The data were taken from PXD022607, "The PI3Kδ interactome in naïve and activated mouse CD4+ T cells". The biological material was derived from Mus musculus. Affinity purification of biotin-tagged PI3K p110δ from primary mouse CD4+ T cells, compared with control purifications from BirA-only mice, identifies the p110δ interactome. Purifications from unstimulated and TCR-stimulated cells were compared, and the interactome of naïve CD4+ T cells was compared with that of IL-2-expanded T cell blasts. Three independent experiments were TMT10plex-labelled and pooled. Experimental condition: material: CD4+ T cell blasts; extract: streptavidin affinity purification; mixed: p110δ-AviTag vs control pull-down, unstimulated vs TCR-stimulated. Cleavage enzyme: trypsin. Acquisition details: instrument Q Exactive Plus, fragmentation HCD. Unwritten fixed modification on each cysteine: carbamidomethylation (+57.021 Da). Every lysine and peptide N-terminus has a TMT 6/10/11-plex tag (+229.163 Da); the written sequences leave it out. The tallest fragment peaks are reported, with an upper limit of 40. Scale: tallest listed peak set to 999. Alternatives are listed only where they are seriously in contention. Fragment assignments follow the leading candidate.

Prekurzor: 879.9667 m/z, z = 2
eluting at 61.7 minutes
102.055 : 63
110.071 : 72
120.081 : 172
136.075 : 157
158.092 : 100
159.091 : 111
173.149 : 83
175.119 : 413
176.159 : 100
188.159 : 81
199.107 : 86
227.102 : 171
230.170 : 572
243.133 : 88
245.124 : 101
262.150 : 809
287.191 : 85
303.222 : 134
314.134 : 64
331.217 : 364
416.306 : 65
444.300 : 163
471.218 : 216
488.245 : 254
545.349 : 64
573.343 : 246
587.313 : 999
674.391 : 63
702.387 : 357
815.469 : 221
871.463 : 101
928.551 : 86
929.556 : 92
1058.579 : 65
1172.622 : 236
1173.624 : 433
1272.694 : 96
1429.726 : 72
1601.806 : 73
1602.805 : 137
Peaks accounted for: y1 = 175.12; y2 = 262.15; y4 = 488.25; y5 = 587.31; b1 = 331.22; b2 = 444.30; b3 = 573.34; b4 = 702.39; b5 = 815.47; b6 = 928.55; b8 = 1172.62; y1-NH3 = 158.09; y2-NH3 = 245.12; y4-NH3 = 471.22; a1 = 303.22; a2 = 416.31; a3 = 545.35; a4 = 674.39; int PE-CO = 199.11; int PE = 227.10; int LE = 243.13; int PES = 314.13; imm. E = 102.06; intact tag = 230.17; b6 isotope = 929.56
First choice: TLEEILEDVPESR
How sure: very strong, 99%
Chemical formula: C73[13C]4H128N17[15N]O28
Theoretical neutral mass: 1757.9250 Da
Cleavages seen: 10 of 12
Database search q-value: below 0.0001
Species: Mus musculus
Observed mass: 1757.919 Da
Order taken from the database: E7-D8, P10-E11